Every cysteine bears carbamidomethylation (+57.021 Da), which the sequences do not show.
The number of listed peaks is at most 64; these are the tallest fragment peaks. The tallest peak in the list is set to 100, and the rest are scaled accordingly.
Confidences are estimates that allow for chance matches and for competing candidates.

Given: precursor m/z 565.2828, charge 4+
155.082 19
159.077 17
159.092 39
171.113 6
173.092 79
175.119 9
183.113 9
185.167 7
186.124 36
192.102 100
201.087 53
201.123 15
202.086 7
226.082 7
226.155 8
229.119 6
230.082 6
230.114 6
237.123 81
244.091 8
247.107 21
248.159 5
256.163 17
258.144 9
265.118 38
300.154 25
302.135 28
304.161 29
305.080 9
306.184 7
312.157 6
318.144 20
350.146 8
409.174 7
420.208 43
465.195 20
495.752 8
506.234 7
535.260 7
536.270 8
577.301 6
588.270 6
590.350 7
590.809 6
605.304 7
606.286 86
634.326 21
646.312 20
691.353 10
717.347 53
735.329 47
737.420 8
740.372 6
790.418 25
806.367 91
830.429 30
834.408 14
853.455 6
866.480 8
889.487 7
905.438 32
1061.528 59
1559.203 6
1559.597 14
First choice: YTAEVGKPDHVGVVAEWDGTK
Conf.: 0.90
Elemental formula: C101H152N26O33
Fragment ions: 155.082 internal-TA-H2O, 159.077 internal-GT, 159.092 imm W, 171.113 internal-VA, 173.092 internal-TA, 186.124 internal-GK, 201.087 internal-AE, 201.123 internal-EV-CO, 226.155 internal-KP, 229.119 internal-EV, 237.123 a2, 247.107 b2-H2O, 248.159 y2, 256.163 internal-VGV, 265.118 b2, 300.154 internal-AEV, 302.135 internal-TAE, 318.144 b3-H2O, 350.146 internal-PDH, 420.208 y4, 465.195 b4, 506.234 internal-PDHVG, 588.270 y5-H2O, 605.304 internal-PDHVGV, 606.286 y5, 735.329 y6, 806.367 y7, 905.438 y8, 1061.528 y10

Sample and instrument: Species of origin: Verticillium dahliae JR2. Sample conditions: strain: JR2; material: mycelium; medium: potato dextrose medium; time: 5 days growth; extract: GFP-Trap pull-down eluate. Proteins were cut into peptides with trypsin. The instrument was Q Exactive HF. Charge deconvolution was applied to those fragments whose charge was readable.